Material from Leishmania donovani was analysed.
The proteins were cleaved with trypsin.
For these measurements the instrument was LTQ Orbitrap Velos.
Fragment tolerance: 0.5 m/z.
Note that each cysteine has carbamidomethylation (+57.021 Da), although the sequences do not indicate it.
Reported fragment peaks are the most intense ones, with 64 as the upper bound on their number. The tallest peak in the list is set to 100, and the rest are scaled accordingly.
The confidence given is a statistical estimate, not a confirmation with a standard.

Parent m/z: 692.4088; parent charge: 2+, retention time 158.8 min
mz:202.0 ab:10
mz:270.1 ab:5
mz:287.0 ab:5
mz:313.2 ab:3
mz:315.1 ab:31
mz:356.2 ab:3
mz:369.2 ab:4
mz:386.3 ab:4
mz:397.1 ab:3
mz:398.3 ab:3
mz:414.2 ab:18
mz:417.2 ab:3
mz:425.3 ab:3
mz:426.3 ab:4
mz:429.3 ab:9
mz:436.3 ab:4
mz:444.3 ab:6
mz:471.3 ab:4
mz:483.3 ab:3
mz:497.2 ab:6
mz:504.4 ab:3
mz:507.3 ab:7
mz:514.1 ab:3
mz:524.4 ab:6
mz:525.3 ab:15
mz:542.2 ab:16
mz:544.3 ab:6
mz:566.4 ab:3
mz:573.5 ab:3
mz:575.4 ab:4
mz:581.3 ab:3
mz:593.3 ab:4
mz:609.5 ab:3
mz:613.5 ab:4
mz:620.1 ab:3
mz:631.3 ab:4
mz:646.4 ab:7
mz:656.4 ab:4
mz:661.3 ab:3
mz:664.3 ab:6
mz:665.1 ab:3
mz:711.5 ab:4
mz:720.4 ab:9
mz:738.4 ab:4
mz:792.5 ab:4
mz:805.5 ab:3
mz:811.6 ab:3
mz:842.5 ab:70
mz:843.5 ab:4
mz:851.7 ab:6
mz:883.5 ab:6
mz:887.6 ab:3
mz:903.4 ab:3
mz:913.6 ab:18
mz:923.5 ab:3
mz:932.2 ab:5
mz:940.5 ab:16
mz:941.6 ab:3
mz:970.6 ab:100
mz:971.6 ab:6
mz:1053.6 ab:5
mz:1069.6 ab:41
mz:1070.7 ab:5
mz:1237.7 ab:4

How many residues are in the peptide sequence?
Peptide length = 14 residues.

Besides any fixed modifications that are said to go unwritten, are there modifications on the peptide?
No, none.

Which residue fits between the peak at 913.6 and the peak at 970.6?
With a residue mass of 57.0, glycine (G) matches the gap of 57.0.

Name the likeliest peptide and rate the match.
SNIVGAPVAALLMK
Assignment confidence: 99%

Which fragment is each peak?
| m/z | ion |
|---|---|
| 202.0 | b2 |
| 315.1 | b3 |
| 386.3 | a4 |
| 397.1 | b4-NH3 |
| 414.2 | b4 |
| 471.3 | b5 |
| 504.4 | y4 |
| 524.4 | b6-H2O |
| 525.3 | b6-NH3 |
| 542.2 | b6 |
| 575.4 | y5 |
| 646.4 | y6 |
| 720.4 | b8-H2O |
| 738.4 | b8 |
| 792.5 | b9-NH3 |
| 842.5 | y8 |
| 843.5 | y8 isotope |
| 913.6 | y9 |
| 970.6 | y10 |
| 971.6 | y10 isotope |
| 1069.6 | y11 |
| 1070.7 | y11 isotope |
| 1237.7 | b13 |

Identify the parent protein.
C-1-tetrahydrofolate synthase, cytoplasmic, putative (DHCH1, B8Y658), residues 172 to 185.